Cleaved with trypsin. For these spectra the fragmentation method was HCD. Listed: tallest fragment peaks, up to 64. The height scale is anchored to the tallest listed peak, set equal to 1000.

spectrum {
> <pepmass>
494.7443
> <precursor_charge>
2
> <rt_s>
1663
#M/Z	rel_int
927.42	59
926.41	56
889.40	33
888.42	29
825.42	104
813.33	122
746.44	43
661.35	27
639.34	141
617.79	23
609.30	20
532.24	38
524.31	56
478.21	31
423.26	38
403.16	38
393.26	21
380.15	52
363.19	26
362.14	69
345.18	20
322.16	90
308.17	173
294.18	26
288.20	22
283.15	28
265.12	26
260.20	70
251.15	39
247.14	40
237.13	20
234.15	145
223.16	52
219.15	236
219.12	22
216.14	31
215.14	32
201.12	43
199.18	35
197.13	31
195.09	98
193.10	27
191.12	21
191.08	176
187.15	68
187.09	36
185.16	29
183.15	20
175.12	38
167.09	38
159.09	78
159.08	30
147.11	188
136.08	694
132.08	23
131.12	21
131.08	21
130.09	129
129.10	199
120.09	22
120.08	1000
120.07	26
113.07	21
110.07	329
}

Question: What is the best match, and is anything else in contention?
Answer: YWDTYLK (99%)

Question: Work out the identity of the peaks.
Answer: 129.10 y1-H2O, 130.09 y1-NH3, 136.08 imm Y, 147.11 y1, 159.09 imm W, 260.20 y2, 322.16 a2, 362.14 internal-DTY-H2O, 380.15 internal-DTY, 403.16 internal-WDT, 423.26 y3, 524.31 y4, 639.34 y5, 825.42 y6

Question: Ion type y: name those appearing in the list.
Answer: y1, y2, y3, y4, y5 and y6.

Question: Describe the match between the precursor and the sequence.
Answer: With a calculated m/z of 494.7424, the error comes to +3.9 ppm.

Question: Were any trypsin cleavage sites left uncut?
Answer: It has none.